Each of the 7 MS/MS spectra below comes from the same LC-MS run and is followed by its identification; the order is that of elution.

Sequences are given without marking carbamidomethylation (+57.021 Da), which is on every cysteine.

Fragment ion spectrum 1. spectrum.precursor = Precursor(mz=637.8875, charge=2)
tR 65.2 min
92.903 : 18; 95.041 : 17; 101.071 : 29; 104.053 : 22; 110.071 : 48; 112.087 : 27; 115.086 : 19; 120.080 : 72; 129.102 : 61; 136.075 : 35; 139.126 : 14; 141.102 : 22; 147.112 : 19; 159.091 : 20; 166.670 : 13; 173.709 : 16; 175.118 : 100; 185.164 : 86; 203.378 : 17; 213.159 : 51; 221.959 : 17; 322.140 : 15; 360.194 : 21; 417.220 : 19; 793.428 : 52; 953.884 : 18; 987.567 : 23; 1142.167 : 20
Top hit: VILRPFFNIR
Chance of being right: 90%
Calculated monoisotopic mass: 1273.7659 Da
Bond coverage: 4 of 9
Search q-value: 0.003
Fragment annotation:
92.903 : 18 "unknown"; 95.041 : 17 "unknown"; 101.071 : 29 "unknown"; 104.053 : 22 "unknown"; 110.071 : 48 "unknown"; 112.087 : 27 "R-NH3 immonium"; 115.086 : 19 "unknown"; 120.080 : 72 "F immonium"; 129.102 : 61 "unknown"; 136.075 : 35 "unknown"; 139.126 : 14 "unknown"; 141.102 : 22 "unknown"; 147.112 : 19 "unknown"; 159.091 : 20 "unknown"; 166.670 : 13 "unknown"; 173.709 : 16 "unknown"; 175.118 : 100 "y1"; 185.164 : 86 "a2"; 203.378 : 17 "unknown"; 213.159 : 51 "b2"; 221.959 : 17 "unknown"; 322.140 : 15 "unknown"; 360.194 : 21 "unknown"; 417.220 : 19 "unknown"; 793.428 : 52 "y6"; 953.884 : 18 "unknown"; 987.567 : 23 "b8"; 1142.167 : 20 "unknown"

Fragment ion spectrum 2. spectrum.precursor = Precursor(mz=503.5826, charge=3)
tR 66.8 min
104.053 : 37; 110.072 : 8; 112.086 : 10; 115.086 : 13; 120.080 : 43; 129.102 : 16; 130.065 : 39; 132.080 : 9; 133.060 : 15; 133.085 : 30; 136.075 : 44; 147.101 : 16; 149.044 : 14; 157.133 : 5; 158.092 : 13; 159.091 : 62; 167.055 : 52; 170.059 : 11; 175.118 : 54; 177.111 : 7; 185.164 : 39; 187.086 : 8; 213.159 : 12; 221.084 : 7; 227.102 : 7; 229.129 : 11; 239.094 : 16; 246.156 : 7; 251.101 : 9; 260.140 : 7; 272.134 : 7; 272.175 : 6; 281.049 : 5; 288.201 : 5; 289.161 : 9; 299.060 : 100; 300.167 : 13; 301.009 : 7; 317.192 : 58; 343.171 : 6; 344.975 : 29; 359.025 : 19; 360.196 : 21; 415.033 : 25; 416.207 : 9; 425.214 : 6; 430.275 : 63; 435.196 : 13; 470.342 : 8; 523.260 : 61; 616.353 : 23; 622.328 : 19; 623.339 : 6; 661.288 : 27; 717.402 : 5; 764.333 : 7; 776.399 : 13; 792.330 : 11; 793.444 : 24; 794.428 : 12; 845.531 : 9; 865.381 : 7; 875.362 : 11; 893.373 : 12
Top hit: DYRPEMTWLAAR
Chance of being right: 90%
Calculated monoisotopic mass: 1507.7242 Da
Bond coverage: 8 of 11
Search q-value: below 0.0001
Fragment annotation:
104.053 : 37 "M immonium"; 110.072 : 8 "unknown"; 112.086 : 10 "R-NH3 immonium"; 115.086 : 13 "unknown"; 120.080 : 43 "unknown"; 129.102 : 16 "unknown"; 130.065 : 39 "unknown"; 132.080 : 9 "unknown"; 133.060 : 15 "unknown"; 133.085 : 30 "unknown"; 136.075 : 44 "Y immonium"; 147.101 : 16 "unknown"; 149.044 : 14 "unknown"; 157.133 : 5 "unknown"; 158.092 : 13 "y1-NH3"; 159.091 : 62 "W immonium"; 167.055 : 52 "unknown"; 170.059 : 11 "unknown"; 175.118 : 54 "y1"; 177.111 : 7 "unknown"; 185.164 : 39 "unknown"; 187.086 : 8 "unknown"; 213.159 : 12 "unknown"; 221.084 : 7 "unknown"; 227.102 : 7 "unknown"; 229.129 : 11 "y2-NH3"; 239.094 : 16 "unknown"; 246.156 : 7 "y2"; 251.101 : 9 "a2"; 260.140 : 7 "unknown"; 272.134 : 7 "unknown"; 272.175 : 6 "unknown"; 281.049 : 5 "unknown"; 288.201 : 5 "unknown"; 289.161 : 9 "unknown"; 299.060 : 100 "unknown"; 300.167 : 13 "y3-NH3"; 301.009 : 7 "unknown"; 317.192 : 58 "y3"; 343.171 : 6 "unknown"; 344.975 : 29 "unknown"; 359.025 : 19 "unknown"; 360.196 : 21 "unknown"; 415.033 : 25 "unknown"; 416.207 : 9 "y7-NH3^2"; 425.214 : 6 "unknown"; 430.275 : 63 "y4"; 435.196 : 13 "b3"; 470.342 : 8 "unknown"; 523.260 : 61 "unknown"; 616.353 : 23 "y5"; 622.328 : 19 "unknown"; 623.339 : 6 "unknown"; 661.288 : 27 "b5"; 717.402 : 5 "y6"; 764.333 : 7 "a6"; 776.399 : 13 "unknown"; 792.330 : 11 "b6"; 793.444 : 24 "unknown"; 794.428 : 12 "unknown"; 845.531 : 9 "unknown"; 865.381 : 7 "a7"; 875.362 : 11 "b7-H2O"; 893.373 : 12 "b7"

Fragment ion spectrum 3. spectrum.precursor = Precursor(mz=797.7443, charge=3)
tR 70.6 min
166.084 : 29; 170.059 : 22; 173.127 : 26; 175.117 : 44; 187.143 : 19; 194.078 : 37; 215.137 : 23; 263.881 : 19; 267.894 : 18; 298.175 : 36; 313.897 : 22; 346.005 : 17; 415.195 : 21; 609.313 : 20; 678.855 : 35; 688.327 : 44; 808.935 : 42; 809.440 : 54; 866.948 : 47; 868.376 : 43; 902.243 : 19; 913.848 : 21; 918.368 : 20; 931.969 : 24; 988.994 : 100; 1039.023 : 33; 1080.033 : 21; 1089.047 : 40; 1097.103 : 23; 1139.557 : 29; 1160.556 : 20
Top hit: ITTVNMDFLSHYRPQTNVVR
Chance of being right: 90%
Calculated monoisotopic mass: 2390.2165 Da
Bond coverage: 7 of 19
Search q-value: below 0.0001
Fragment annotation:
166.084 : 29 "unknown"; 170.059 : 22 "unknown"; 173.127 : 26 "unknown"; 175.117 : 44 "y1"; 187.143 : 19 "a2"; 194.078 : 37 "unknown"; 215.137 : 23 "b2"; 263.881 : 19 "unknown"; 267.894 : 18 "unknown"; 298.175 : 36 "b3-H2O"; 313.897 : 22 "unknown"; 346.005 : 17 "unknown"; 415.195 : 21 "unknown"; 609.313 : 20 "unknown"; 678.855 : 35 "y11^2"; 688.327 : 44 "unknown"; 808.935 : 42 "y13^2"; 809.440 : 54 "y13^2 13C"; 866.948 : 47 "unknown"; 868.376 : 43 "unknown"; 902.243 : 19 "unknown"; 913.848 : 21 "unknown"; 918.368 : 20 "unknown"; 931.969 : 24 "y15^2"; 988.994 : 100 "y16^2"; 1039.023 : 33 "unknown"; 1080.033 : 21 "y18-H2O^2"; 1089.047 : 40 "y18^2"; 1097.103 : 23 "unknown"; 1139.557 : 29 "y19^2"; 1160.556 : 20 "unknown"

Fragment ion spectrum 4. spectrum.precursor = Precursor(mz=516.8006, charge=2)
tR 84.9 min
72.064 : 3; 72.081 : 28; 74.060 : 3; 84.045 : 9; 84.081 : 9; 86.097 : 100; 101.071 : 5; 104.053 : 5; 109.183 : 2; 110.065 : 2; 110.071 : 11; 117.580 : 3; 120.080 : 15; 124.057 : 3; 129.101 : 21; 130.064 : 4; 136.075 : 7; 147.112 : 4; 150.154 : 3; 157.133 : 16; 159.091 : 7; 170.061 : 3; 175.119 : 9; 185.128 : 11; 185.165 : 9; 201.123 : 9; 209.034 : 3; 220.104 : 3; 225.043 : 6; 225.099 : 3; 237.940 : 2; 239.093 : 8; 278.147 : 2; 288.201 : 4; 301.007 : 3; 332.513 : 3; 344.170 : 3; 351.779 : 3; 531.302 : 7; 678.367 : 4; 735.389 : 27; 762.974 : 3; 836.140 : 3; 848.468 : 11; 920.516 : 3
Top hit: LAIGFGLWR
Chance of being right: 99%
Calculated monoisotopic mass: 1031.5916 Da
Bond coverage: 5 of 8
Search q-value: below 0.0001
Fragment annotation:
72.064 : 3 "unknown"; 72.081 : 28 "unknown"; 74.060 : 3 "unknown"; 84.045 : 9 "unknown"; 84.081 : 9 "unknown"; 86.097 : 100 "L/I immonium"; 101.071 : 5 "unknown"; 104.053 : 5 "unknown"; 109.183 : 2 "unknown"; 110.065 : 2 "unknown"; 110.071 : 11 "unknown"; 117.580 : 3 "unknown"; 120.080 : 15 "F immonium"; 124.057 : 3 "unknown"; 129.101 : 21 "unknown"; 130.064 : 4 "unknown"; 136.075 : 7 "unknown"; 147.112 : 4 "unknown"; 150.154 : 3 "unknown"; 157.133 : 16 "a2"; 159.091 : 7 "W immonium"; 170.061 : 3 "unknown"; 175.119 : 9 "y1"; 185.128 : 11 "b2"; 185.165 : 9 "unknown"; 201.123 : 9 "unknown"; 209.034 : 3 "unknown"; 220.104 : 3 "unknown"; 225.043 : 6 "unknown"; 225.099 : 3 "unknown"; 237.940 : 2 "unknown"; 239.093 : 8 "unknown"; 278.147 : 2 "unknown"; 288.201 : 4 "unknown"; 301.007 : 3 "unknown"; 332.513 : 3 "unknown"; 344.170 : 3 "y2-NH3"; 351.779 : 3 "unknown"; 531.302 : 7 "y4"; 678.367 : 4 "y5"; 735.389 : 27 "y6"; 762.974 : 3 "unknown"; 836.140 : 3 "unknown"; 848.468 : 11 "y7"; 920.516 : 3 "unknown"

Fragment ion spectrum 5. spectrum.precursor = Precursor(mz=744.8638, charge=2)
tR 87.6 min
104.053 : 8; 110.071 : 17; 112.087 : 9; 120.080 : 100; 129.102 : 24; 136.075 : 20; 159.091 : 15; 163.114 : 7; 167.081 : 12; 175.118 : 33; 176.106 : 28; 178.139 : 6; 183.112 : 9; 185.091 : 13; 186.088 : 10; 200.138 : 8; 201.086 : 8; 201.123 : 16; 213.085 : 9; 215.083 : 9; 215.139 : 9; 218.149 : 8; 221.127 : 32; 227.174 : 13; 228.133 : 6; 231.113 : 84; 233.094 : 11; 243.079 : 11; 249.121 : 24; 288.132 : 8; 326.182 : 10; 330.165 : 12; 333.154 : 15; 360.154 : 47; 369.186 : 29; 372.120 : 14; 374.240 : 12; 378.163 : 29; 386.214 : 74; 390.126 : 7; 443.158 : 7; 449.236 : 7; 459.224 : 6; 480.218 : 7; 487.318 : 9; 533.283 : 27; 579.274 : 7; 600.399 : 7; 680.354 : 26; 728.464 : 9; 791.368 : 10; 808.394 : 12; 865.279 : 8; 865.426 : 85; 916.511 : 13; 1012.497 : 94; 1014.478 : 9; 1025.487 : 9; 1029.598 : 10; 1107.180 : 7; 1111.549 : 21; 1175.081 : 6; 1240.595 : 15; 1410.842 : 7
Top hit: FTEVFGQFFPGGR
Chance of being right: 99%
Calculated monoisotopic mass: 1487.7197 Da
Bond coverage: 9 of 12
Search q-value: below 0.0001
Fragment annotation:
104.053 : 8 "unknown"; 110.071 : 17 "unknown"; 112.087 : 9 "R-NH3 immonium"; 120.080 : 100 "F immonium"; 129.102 : 24 "unknown"; 136.075 : 20 "unknown"; 159.091 : 15 "unknown"; 163.114 : 7 "unknown"; 167.081 : 12 "unknown"; 175.118 : 33 "y1"; 176.106 : 28 "unknown"; 178.139 : 6 "unknown"; 183.112 : 9 "unknown"; 185.091 : 13 "unknown"; 186.088 : 10 "GQ internal"; 200.138 : 8 "unknown"; 201.086 : 8 "unknown"; 201.123 : 16 "unknown"; 213.085 : 9 "unknown"; 215.083 : 9 "unknown"; 215.139 : 9 "unknown"; 218.149 : 8 "unknown"; 221.127 : 32 "a2"; 227.174 : 13 "unknown"; 228.133 : 6 "unknown"; 231.113 : 84 "b2-H2O"; 233.094 : 11 "unknown"; 243.079 : 11 "unknown"; 249.121 : 24 "b2"; 288.132 : 8 "unknown"; 326.182 : 10 "unknown"; 330.165 : 12 "TEV internal"; 333.154 : 15 "FGQ internal"; 360.154 : 47 "b3-H2O"; 369.186 : 29 "y4-NH3"; 372.120 : 14 "unknown"; 374.240 : 12 "unknown"; 378.163 : 29 "b3"; 386.214 : 74 "y4"; 390.126 : 7 "unknown"; 443.158 : 7 "unknown"; 449.236 : 7 "unknown"; 459.224 : 6 "b4-H2O"; 480.218 : 7 "FGQF internal"; 487.318 : 9 "unknown"; 533.283 : 27 "y5"; 579.274 : 7 "unknown"; 600.399 : 7 "unknown"; 680.354 : 26 "y6"; 728.464 : 9 "unknown"; 791.368 : 10 "b7-H2O"; 808.394 : 12 "y7"; 865.279 : 8 "unknown"; 865.426 : 85 "y8"; 916.511 : 13 "unknown"; 1012.497 : 94 "y9"; 1014.478 : 9 "unknown"; 1025.487 : 9 "unknown"; 1029.598 : 10 "unknown"; 1107.180 : 7 "unknown"; 1111.549 : 21 "y10"; 1175.081 : 6 "unknown"; 1240.595 : 15 "y11"; 1410.842 : 7 "unknown"
Probably co-isolated: EMEALGMGALLGVAK, 2+, precursor 745.39. Ions: y2 218.15, y4 374.24, y5 487.32, y6 600.40, y8 728.46

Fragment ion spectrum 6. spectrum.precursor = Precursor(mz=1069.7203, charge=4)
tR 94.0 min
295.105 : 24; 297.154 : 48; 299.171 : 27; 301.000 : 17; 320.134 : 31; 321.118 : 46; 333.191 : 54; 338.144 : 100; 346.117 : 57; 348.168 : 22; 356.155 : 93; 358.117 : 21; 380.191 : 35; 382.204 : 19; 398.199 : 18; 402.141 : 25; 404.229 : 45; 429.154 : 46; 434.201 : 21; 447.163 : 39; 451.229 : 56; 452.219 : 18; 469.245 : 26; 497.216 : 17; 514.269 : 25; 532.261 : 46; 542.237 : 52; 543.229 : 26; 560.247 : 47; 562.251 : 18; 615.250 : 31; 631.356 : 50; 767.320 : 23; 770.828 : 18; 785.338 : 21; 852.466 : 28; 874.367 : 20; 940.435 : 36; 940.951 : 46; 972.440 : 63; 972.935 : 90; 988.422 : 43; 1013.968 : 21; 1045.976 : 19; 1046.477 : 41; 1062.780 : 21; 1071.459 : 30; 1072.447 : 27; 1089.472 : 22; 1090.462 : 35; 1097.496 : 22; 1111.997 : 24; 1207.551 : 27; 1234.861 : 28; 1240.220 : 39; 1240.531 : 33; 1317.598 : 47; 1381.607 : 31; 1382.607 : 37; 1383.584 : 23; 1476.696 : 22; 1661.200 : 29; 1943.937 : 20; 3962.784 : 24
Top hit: ANCTLPGAATGCSTANTFENFFPTNHIHM[Oxidation]GYMDVQAWK
Chance of being right: 85%
Calculated monoisotopic mass: 4274.8707 Da
Bond coverage: 10 of 37
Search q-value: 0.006
Fragment annotation:
295.105 : 24 "unknown"; 297.154 : 48 "PGAA internal"; 299.171 : 27 "VQA internal"; 301.000 : 17 "unknown"; 320.134 : 31 "unknown"; 321.118 : 46 "unknown"; 333.191 : 54 "y2"; 338.144 : 100 "unknown"; 346.117 : 57 "b3"; 348.168 : 22 "unknown"; 356.155 : 93 "unknown"; 358.117 : 21 "unknown"; 380.191 : 35 "unknown"; 382.204 : 19 "unknown"; 398.199 : 18 "PGAAT internal"; 402.141 : 25 "unknown"; 404.229 : 45 "y3"; 429.154 : 46 "b4-H2O"; 434.201 : 21 "ANTF internal"; 447.163 : 39 "b4"; 451.229 : 56 "unknown"; 452.219 : 18 "unknown"; 469.245 : 26 "unknown"; 497.216 : 17 "unknown"; 514.269 : 25 "unknown"; 532.261 : 46 "unknown"; 542.237 : 52 "b5-H2O"; 543.229 : 26 "b5-NH3"; 560.247 : 47 "b5"; 562.251 : 18 "unknown"; 615.250 : 31 "unknown"; 631.356 : 50 "y5"; 767.320 : 23 "unknown"; 770.828 : 18 "unknown"; 785.338 : 21 "unknown"; 852.466 : 28 "unknown"; 874.367 : 20 "unknown"; 940.435 : 36 "unknown"; 940.951 : 46 "unknown"; 972.440 : 63 "y16^2"; 972.935 : 90 "y16^2 13C"; 988.422 : 43 "unknown"; 1013.968 : 21 "unknown"; 1045.976 : 19 "y17^2"; 1046.477 : 41 "y17^2 13C"; 1062.780 : 21 "unknown"; 1071.459 : 30 "unknown"; 1072.447 : 27 "unknown"; 1089.472 : 22 "unknown"; 1090.462 : 35 "unknown"; 1097.496 : 22 "y9"; 1111.997 : 24 "unknown"; 1207.551 : 27 "unknown"; 1234.861 : 28 "unknown"; 1240.220 : 39 "unknown"; 1240.531 : 33 "unknown"; 1317.598 : 47 "y11-CH4SO"; 1381.607 : 31 "y11"; 1382.607 : 37 "b26-H2O^2"; 1383.584 : 23 "unknown"; 1476.696 : 22 "y12-H2O"; 1661.200 : 29 "unknown"; 1943.937 : 20 "unknown"; 3962.784 : 24 "unknown"

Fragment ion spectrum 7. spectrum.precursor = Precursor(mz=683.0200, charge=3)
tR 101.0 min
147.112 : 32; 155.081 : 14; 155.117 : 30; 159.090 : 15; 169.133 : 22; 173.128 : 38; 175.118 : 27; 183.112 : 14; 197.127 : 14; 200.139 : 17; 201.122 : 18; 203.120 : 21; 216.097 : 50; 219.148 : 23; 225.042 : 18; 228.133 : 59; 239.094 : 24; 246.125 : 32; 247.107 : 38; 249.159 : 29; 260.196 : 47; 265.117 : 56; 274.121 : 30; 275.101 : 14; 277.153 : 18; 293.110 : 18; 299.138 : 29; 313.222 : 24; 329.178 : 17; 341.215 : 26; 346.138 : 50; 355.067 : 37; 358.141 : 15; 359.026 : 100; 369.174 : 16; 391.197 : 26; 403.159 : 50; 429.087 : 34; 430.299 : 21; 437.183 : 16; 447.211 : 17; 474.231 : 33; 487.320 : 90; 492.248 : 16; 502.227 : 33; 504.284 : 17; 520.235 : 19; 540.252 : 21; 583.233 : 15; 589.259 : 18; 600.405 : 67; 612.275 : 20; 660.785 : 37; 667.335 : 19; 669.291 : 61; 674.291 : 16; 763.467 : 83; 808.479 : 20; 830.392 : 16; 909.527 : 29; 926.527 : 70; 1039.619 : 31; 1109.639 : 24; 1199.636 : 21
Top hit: EYAGVSQLCLYYIGGILK
Chance of being right: 99%
Calculated monoisotopic mass: 2046.0496 Da
Bond coverage: 11 of 17
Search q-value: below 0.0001
Fragment annotation:
147.112 : 32 "y1"; 155.081 : 14 "unknown"; 155.117 : 30 "unknown"; 159.090 : 15 "unknown"; 169.133 : 22 "unknown"; 173.128 : 38 "unknown"; 175.118 : 27 "unknown"; 183.112 : 14 "unknown"; 197.127 : 14 "unknown"; 200.139 : 17 "unknown"; 201.122 : 18 "unknown"; 203.120 : 21 "unknown"; 216.097 : 50 "unknown"; 219.148 : 23 "unknown"; 225.042 : 18 "unknown"; 228.133 : 59 "AGV internal"; 239.094 : 24 "unknown"; 246.125 : 32 "unknown"; 247.107 : 38 "unknown"; 249.159 : 29 "unknown"; 260.196 : 47 "y2"; 265.117 : 56 "a2"; 274.121 : 30 "unknown"; 275.101 : 14 "b2-H2O"; 277.153 : 18 "unknown"; 293.110 : 18 "b2"; 299.138 : 29 "unknown"; 313.222 : 24 "unknown"; 329.178 : 17 "SQL internal"; 341.215 : 26 "IGGI internal"; 346.138 : 50 "b3-H2O"; 355.067 : 37 "unknown"; 358.141 : 15 "unknown"; 359.026 : 100 "unknown"; 369.174 : 16 "unknown"; 391.197 : 26 "YAGV internal"; 403.159 : 50 "b4-H2O"; 429.087 : 34 "unknown"; 430.299 : 21 "y4"; 437.183 : 16 "CLY internal"; 447.211 : 17 "unknown"; 474.231 : 33 "unknown"; 487.320 : 90 "y5"; 492.248 : 16 "unknown"; 502.227 : 33 "b5-H2O"; 504.284 : 17 "unknown"; 520.235 : 19 "b5"; 540.252 : 21 "unknown"; 583.233 : 15 "unknown"; 589.259 : 18 "b6-H2O"; 600.405 : 67 "y6"; 612.275 : 20 "unknown"; 660.785 : 37 "unknown"; 667.335 : 19 "unknown"; 669.291 : 61 "unknown"; 674.291 : 16 "unknown"; 763.467 : 83 "y7"; 808.479 : 20 "unknown"; 830.392 : 16 "b8-H2O"; 909.527 : 29 "unknown"; 926.527 : 70 "y8"; 1039.619 : 31 "y9"; 1109.639 : 24 "unknown"; 1199.636 : 21 "y10"

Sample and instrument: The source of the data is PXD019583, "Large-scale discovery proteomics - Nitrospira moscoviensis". The origin of the sample is Nitrospira moscoviensis. Conditions of this sample: run type: fraction series; strain: M-1; genome: NZ_CP011801.1; material: cells; medium: NOB mineral salts medium with nitrite; setting: membrane bioreactor, steady state; extract: soluble protein fraction, high pH reversed-phase fractionated; fraction: high pH fraction 8. Proteins were cut into peptides with trypsin. Analysis was carried out on Q Exactive.